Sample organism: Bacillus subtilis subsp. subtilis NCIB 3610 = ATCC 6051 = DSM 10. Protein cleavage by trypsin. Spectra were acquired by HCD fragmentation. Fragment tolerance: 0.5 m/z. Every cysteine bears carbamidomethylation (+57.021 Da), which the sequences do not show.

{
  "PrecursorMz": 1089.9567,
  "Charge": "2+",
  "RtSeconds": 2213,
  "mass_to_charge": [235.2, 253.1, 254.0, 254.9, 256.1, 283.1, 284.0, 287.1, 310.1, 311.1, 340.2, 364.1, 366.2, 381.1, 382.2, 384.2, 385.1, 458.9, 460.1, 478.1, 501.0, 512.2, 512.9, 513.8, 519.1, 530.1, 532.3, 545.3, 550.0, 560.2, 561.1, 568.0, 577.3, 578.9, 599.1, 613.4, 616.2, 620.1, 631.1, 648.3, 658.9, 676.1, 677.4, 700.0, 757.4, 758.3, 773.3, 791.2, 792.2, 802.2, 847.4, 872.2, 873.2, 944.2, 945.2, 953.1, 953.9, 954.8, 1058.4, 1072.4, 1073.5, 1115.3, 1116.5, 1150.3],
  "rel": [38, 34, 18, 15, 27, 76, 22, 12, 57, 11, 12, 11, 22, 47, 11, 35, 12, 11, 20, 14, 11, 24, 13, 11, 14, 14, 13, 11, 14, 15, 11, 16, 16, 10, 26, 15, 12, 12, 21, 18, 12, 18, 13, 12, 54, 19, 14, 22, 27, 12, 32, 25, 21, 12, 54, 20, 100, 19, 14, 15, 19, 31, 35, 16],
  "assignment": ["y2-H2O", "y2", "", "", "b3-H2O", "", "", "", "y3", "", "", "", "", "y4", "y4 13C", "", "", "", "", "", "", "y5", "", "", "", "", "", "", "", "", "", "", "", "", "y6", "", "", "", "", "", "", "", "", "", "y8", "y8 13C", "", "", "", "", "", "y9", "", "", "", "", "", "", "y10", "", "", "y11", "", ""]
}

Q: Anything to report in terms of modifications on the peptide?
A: No modification to report.

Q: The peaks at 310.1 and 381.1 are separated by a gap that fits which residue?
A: The spacing of 71.0 matches alanine (A), whose residue mass is 71.0.

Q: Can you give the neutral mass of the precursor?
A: 2177.899 Da, obtained as 2 × (m/z − 1.00728).

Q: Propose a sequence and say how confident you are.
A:
1) SSVPGQTYEDGWDGTSMAGPH (very high, 99%)